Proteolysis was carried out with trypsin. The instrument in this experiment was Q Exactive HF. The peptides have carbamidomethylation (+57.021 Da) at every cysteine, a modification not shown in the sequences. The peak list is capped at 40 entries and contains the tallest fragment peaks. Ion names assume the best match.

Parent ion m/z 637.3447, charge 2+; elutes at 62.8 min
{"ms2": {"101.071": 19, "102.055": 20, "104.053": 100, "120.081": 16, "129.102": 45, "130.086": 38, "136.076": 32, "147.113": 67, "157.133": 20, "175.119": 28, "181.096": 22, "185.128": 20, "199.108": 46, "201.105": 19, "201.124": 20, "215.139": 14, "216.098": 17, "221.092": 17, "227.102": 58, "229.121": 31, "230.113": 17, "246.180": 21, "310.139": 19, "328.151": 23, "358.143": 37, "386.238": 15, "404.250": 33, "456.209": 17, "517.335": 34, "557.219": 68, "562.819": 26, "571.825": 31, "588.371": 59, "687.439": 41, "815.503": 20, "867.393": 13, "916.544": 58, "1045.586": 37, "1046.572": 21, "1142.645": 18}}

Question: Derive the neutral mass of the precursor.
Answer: Taking the proton mass 1.00728 off the m/z and then multiplying by 2 gives 1272.675 Da.

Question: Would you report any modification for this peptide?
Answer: Negative.

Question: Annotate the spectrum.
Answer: 101.071: immonium Q, 102.055: immonium E, 104.053: immonium M, 129.102: y1-H2O, 130.086: y1-NH3, 147.113: y1, 157.133: internal AL-CO, 185.128: internal AL, 199.108: internal PE-CO, 201.105: a2, 201.124: internal TV, 227.102: internal PE, 230.113: internal TQ, 246.180: y2, 310.139: internal PET-H2O, 328.151: internal PET, 358.143: b3, 386.238: y4-H2O, 404.250: y4, 456.209: internal PETQ, 517.335: y5, 562.819: y11-H2O²⁺, 571.825: y11²⁺, 588.371: y6, 687.439: y7, 815.503: y8, 916.544: y9, 1045.586: y10, 1046.572: y10 13C, 1142.645: y11

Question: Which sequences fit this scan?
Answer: MPETQVALGTVK [high, 99%]